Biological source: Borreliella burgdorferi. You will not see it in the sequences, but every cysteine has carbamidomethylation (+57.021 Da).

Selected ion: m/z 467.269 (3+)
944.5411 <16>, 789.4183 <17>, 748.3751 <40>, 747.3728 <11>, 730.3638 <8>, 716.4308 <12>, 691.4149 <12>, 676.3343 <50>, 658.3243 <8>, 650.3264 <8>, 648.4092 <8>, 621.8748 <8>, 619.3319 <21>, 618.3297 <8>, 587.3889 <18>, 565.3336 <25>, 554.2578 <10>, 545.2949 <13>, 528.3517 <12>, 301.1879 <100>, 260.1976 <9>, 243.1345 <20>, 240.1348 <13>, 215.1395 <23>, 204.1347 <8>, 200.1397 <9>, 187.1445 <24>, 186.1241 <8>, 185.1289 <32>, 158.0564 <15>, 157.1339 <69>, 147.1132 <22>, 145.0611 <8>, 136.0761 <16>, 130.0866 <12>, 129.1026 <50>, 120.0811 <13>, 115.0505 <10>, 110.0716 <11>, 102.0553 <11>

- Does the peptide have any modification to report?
  Yes, it is modified: acetylation on the N-terminus.

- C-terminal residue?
  K, that is, lysine.

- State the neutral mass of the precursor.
  It comes to 1398.785 Da, via (m/z − 1.00728) × 3.

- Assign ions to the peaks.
  147.1132 (y1 +K); 260.1976 (y2 +I); 716.4308 (y6); 944.5411 (y8 +DI); 565.3336 (y10(2+) +GK); 621.8748 (y11(2+) +I); 129.1026 (y1-H2O); 130.0866 (y1-NH3); 215.1395 (y4-NH3(2+)); 554.2578 (b5-NH3); 618.3297 (b11-H2O(2+)); 243.1345 (a2)

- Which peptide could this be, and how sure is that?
  [Acetyl]-DIGKDINRVSIK
Chance of being right: 99%